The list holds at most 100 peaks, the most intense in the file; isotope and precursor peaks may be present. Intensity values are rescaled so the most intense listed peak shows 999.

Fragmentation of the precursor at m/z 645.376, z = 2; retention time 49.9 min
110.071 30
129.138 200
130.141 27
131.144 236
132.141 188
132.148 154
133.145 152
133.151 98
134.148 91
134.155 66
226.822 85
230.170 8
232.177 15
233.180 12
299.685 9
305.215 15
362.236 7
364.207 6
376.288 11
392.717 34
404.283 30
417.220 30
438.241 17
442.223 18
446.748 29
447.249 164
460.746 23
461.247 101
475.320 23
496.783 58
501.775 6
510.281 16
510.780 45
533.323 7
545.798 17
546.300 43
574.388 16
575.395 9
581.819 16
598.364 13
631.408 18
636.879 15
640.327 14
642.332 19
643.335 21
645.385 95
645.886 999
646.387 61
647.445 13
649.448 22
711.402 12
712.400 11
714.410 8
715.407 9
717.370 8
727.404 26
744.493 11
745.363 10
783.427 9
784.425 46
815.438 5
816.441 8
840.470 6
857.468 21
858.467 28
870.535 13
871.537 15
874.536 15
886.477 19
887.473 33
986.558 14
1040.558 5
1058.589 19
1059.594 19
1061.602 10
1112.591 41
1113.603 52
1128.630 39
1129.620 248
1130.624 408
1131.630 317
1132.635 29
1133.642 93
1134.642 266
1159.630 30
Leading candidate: [TMTpro]-VAVGLEQNR 0.90
PTMs: a TMTpro tag on the N-terminus | Calculated monoisotopic mass: 1288.7424 Da | Share of listed intensity explained: 26% | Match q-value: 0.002 | Residues whose order the peaks leave open: Q7-R9
Interpreted peaks:
129.14 reporter
130.14 reporter
131.14 reporter
132.14 reporter
132.15 reporter
133.15 reporter
133.15 reporter
134.15 reporter
134.16 reporter
305.22 whole tag
376.29 a1+
404.28 b1+
417.22 y3+
475.32 b2+
574.39 b3+
575.40 b3+ M+1
631.41 b4+
744.49 b5+
815.44 y7+
886.48 y8+

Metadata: The proteins were cleaved with trypsin. Spectrometer: Orbitrap Fusion Lumos.